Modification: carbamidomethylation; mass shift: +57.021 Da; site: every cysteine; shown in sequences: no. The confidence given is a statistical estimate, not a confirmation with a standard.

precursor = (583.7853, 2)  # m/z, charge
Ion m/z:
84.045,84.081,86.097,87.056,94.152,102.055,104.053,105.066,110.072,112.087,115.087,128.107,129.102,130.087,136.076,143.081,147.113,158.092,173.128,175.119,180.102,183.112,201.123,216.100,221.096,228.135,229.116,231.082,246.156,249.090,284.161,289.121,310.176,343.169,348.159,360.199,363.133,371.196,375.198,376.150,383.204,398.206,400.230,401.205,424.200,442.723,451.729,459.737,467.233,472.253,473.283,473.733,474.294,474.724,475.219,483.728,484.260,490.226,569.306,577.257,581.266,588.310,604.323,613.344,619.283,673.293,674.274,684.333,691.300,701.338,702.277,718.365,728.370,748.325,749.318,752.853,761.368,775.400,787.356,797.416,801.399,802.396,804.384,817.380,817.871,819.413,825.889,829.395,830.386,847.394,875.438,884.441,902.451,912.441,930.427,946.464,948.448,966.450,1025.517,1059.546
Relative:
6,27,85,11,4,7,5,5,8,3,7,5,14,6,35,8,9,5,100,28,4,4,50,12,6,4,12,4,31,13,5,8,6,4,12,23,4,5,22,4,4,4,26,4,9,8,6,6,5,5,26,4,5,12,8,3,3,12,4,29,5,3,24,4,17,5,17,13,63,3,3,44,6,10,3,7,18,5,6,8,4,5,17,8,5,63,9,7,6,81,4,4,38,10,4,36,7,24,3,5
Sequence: SIM[Oxidation]TNMLNAR
Assignment confidence: confident, 99%
PTMs: oxidation on M3; Monoisotopic mass: 1165.5584 Da; Precursor mass error: -2.0 ppm; Bond coverage: 8 of 9; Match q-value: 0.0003; Protein match: Peptidase, M16 family (PBR_1208, D8DZ96); Protein positions: 310-319; Residues the ladder does not order: S1-I2
Marked peaks:
86.097	imm L/I
87.056	imm N
104.053	imm M
112.087	imm R-NH3
158.092	y1-NH3
173.128	a2
175.119	y1
183.112	b2-H2O
201.123	b2
216.100	internal TN
221.096	internal M[Oxidation]T-CO
228.135	internal LN
231.082	internal M[Oxidation]T-H2O
246.156	y2
249.090	internal M[Oxidation]T
284.161	b3-CH4SO
343.169	y3-NH3
348.159	b3
360.199	y3
363.133	internal M[Oxidation]TN
401.205	y7-H2O(2+)
451.729	y8-CH4SO(2+)
473.283	y4
474.724	y8-H2O(2+)
475.219	y8-NH3(2+)
483.728	y8(2+)
604.323	y5
701.338	y6-NH3
718.365	y6
801.399	y7-H2O
819.413	y7
902.451	y8-CH4SO
966.450	y8
Probable second peptide in the scan: VESRPYDVLNSDEAR/3 at m/z 583.95, with b2 229.116, y3 375.198, b4 472.253, y4 490.226, b5 569.306, y5 577.257, y6 691.300, y7 804.384, b7 847.394, b8 946.464, b9 1059.546

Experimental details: In terms of species, the sample is from Segatella baroniae B14. Digestion was done with trypsin. Mass spectrometer: Q Exactive HF. Fragmentation method: HCD.